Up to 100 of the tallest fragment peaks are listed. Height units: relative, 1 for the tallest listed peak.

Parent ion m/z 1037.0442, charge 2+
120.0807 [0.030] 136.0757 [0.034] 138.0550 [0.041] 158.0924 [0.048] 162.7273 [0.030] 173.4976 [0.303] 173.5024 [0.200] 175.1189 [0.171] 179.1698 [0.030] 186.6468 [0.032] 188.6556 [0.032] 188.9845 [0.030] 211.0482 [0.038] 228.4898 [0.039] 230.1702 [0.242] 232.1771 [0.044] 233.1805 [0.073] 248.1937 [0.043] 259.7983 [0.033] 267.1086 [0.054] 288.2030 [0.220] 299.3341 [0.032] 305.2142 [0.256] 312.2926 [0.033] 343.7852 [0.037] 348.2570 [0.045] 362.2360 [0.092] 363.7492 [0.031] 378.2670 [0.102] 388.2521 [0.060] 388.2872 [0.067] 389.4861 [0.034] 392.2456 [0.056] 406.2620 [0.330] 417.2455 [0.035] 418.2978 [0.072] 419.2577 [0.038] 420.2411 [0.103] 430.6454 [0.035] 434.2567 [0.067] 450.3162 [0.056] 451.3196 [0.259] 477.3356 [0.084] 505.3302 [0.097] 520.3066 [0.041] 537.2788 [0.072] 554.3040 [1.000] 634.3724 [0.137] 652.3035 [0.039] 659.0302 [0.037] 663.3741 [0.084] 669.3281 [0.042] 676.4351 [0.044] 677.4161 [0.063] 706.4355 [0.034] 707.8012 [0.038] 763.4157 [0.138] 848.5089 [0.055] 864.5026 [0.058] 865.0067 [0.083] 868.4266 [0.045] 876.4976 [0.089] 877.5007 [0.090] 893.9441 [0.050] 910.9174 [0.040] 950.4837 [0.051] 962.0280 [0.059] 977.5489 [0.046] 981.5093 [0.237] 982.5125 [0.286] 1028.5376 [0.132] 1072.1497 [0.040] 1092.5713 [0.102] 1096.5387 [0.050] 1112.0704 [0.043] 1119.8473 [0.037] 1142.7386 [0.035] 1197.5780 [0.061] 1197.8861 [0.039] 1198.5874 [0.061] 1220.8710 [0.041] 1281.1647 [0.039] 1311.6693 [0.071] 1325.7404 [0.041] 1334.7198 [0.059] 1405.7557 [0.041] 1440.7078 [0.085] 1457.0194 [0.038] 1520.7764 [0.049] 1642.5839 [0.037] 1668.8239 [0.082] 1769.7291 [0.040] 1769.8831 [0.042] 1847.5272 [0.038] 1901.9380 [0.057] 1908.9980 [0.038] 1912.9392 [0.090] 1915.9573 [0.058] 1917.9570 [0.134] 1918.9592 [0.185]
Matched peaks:
554.3040	y4
406.2620	b1
982.5125	y8 M+1
305.2142	whole tag
981.5093	y8
288.2030	y2
175.1189	y1
763.4157	b4
634.3724	b3
1028.5376	precursor-NH3^2
378.2670	a1
1092.5713	b7
505.3302	b2
877.5007	b5 M+1
876.4976	b5
477.3356	a2
537.2788	y4-NH3
1198.5874	y10 M+1
1197.5780	y10
848.5089	a5
1096.5387	y9
158.0924	y1-NH3
977.5489	b6
868.4266	y7
669.3281	y5
652.3035	y5-NH3
417.2455	y3
Hits: {"(tmtpro)-TVEELTDLQADHELR": "99%"}
Mods: a TMTpro tag on the N-terminus; Elemental formula: C82[13C]7H146N22[15N]2O32; Precursor mass error: +1.3 ppm; Share of listed intensity explained: 47%; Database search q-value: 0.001

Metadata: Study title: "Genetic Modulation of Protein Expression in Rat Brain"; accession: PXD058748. Source species: Rattus norvegicus. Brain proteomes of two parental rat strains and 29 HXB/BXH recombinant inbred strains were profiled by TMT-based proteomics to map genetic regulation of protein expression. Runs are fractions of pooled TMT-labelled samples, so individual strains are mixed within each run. Enzyme used for proteolysis: trypsin. For these measurements the instrument was Orbitrap Fusion and fragmentation was done by HCD.